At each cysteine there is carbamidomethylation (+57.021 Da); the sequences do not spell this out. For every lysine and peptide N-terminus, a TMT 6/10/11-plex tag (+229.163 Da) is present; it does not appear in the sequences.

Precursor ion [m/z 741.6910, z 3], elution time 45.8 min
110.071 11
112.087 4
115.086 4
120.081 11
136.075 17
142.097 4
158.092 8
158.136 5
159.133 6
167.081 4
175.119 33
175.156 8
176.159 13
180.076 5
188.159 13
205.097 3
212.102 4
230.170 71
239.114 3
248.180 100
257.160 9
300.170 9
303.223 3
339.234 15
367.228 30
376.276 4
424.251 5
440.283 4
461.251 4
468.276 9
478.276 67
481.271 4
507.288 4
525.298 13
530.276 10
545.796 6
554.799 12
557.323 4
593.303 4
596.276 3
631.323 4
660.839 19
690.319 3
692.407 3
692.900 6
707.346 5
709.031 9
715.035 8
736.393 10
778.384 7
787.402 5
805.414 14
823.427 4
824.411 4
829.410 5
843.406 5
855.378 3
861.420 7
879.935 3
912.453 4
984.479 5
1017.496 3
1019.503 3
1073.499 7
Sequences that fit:
  HGFFSLTAVGAT(ph)NVGS(ph)IR, 60%
  HGFFSLT(ph)AVGAT(ph)NVGSIR, 15%
  HGFFSLT(ph)AVGATNVGS(ph)IR, 10%
  none of these, 15%
Positional isomers that this scan does not fully resolve.
Measured neutral mass: 2222.051 Da
Peak annotations for the leading candidate:
ion	m/z
immonium H	110.071
immonium R-NH3	112.087
immonium F	120.081
y1-NH3	158.092
y1	175.119
cleaved tag	230.170
y5-H3PO4^2	257.160
a1	339.234
b1	367.228
b2	424.251
b8^2	545.796
y13-H3PO4^2	660.839
precursor-H3PO4^3	709.031
b5-H2O	787.402
b5	805.414
y17-H3PO4^2	879.935

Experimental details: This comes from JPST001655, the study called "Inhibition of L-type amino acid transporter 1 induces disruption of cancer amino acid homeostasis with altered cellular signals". Sample origin: Homo sapiens. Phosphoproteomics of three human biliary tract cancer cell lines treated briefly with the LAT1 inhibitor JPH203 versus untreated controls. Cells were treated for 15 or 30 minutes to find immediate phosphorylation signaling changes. The sample: material: biliary tract cancer cells; strain: KKU-100; time: 30 min; extract: Fe(III)-IMAC phosphopeptide enrichment. Proteins were cut into peptides with trypsin. These spectra were measured on Q Exactive.